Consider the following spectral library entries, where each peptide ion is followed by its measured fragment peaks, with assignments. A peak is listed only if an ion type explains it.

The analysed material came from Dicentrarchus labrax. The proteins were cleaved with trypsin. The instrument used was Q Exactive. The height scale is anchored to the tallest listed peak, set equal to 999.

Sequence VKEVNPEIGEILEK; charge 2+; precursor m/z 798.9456
m/z 129.102 (I 999) <y1-H2O>
m/z 130.086 (I 122) <y1-NH3>
m/z 147.113 (I 177) <y1>
m/z 228.171 (I 294) <b2>
m/z 258.145 (I 151) <y2-H2O>
m/z 276.155 (I 98) <y2>
m/z 339.202 (I 111) <b3-H2O>
m/z 340.187 (I 69) <b3-NH3>
m/z 357.213 (I 363) <b3>
m/z 389.239 (I 99) <y3>
m/z 454.229 (I 132) <int. NPEI>
m/z 456.282 (I 144) <b4>
m/z 502.324 (I 141) <y4>
m/z 526.250 (I 79) <int. PEIGE>
m/z 553.298 (I 104) <b5-NH3>
m/z 570.324 (I 100) <b5>
m/z 639.334 (I 92) <int. PEIGEI>
m/z 688.386 (I 223) <y6>
m/z 749.411 (I 90) <y13^2>
m/z 801.469 (I 98) <y7>
m/z 1027.568 (I 677) <y9>
m/z 1141.611 (I 325) <y10>
m/z 1240.678 (I 132) <y11>
m/z 1369.722 (I 176) <y12>
Estimated confidence: very high, 99%